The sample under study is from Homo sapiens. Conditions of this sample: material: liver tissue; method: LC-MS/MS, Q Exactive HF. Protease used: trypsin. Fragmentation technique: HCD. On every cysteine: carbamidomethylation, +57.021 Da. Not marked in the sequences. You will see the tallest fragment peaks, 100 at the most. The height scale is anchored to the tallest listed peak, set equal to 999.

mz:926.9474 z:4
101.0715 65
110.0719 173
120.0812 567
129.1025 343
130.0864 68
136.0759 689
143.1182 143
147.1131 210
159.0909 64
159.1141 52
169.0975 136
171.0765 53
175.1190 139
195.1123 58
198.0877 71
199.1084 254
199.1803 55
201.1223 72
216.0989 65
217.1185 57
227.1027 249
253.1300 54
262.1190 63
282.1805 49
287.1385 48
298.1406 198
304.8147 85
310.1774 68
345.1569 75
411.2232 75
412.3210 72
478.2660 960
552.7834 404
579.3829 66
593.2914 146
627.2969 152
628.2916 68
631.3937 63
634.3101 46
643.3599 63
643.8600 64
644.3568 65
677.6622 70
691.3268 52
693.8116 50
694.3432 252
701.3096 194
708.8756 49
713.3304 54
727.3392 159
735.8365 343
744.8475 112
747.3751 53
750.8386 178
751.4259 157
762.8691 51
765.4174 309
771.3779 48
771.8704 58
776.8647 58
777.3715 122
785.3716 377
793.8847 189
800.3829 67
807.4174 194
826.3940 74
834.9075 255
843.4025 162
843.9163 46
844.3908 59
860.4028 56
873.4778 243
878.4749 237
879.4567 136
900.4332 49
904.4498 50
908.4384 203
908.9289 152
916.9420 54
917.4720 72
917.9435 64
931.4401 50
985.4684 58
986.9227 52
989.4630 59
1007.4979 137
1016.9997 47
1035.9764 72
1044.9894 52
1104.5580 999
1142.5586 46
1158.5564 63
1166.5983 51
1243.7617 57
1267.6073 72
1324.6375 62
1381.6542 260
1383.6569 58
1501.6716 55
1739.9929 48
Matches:
1) (ac)-M(ox)KGYSFGHPSSVAGEVVFNTGLGGYPEAITDPAYK	90%
Elemental formula: C168H246N40O53S
Monoisotopic mass: 3703.7505 Da
Precursor mass error: +2.7 ppm
Matched intensity: 52%
Taxon: Homo sapiens
Neutral mass: 3703.760 Da
Order not shown by the fragments: M1-L22, P32-A33
Marked peaks:
147.1131 y1
310.1774 y2
478.2660 y4
593.2914 y5
694.3432 y6
807.4174 y7
878.4749 y8
1007.4979 y9
1104.5580 y10
552.7834 y10++
1267.6073 y11
634.3101 y11++
1324.6375 y12
1381.6542 y13
691.3268 y13++
129.1025 y1-H2O
130.0864 y1-NH3
169.0975 PA internal
198.0877 NT-H2O internal
199.1084 PE-CO internal
216.0989 NT internal
227.1027 PE internal
262.1190 FN internal
298.1406 PEA internal
411.2232 PEAI internal
627.2969 PEAITD internal
110.0719 immonium H
120.0812 immonium F
136.0759 immonium Y